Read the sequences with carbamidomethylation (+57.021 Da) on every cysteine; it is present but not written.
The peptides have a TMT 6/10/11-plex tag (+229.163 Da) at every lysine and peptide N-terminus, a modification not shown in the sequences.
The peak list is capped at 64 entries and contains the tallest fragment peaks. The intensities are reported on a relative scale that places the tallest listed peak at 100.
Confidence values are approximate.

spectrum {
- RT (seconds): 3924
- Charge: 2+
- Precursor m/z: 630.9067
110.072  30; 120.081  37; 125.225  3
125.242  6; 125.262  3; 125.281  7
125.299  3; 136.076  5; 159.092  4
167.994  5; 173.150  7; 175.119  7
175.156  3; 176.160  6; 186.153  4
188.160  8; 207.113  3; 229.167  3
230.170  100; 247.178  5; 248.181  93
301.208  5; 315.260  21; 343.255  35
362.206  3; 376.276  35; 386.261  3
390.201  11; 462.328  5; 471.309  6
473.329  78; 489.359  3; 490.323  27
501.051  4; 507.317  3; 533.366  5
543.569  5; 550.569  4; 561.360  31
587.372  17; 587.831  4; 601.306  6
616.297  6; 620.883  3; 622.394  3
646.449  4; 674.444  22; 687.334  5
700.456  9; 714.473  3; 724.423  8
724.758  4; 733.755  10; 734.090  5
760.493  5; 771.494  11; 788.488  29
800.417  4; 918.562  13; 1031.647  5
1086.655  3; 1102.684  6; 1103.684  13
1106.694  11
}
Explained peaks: 376.276 is y1, 473.329 is y2, 587.372 is y3, 700.456 is y4, 771.494 is y5, 918.562 is y6, 343.255 is b1, 490.323 is b2, 561.360 is b3, 674.444 is b4, 788.488 is b5, 315.260 is a1, 462.328 is a2, 533.366 is a3, 646.449 is a4, 760.493 is a5, 622.394 is p-NH3 2+, 120.081 is imm. F, 230.170 is intact tag
Top hit: LFALNPK [0.99]
Modified residues: only the fixed ones; Molecular formula: C55[13C]8H103N11[15N]2O13; Theoretical neutral mass: 1259.8007 Da; Intensity explained: 58%; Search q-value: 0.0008; Source protein: Scavenger receptor class B, member 2a (scarb2a, A0A8C5A0T8); Precursor neutral mass: 1259.799 Da; Order not shown by the fragments: none

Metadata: Sample origin: Gadus morhua. Digestion: trypsin. Recorded with HCD fragmentation (instrument: Q Exactive).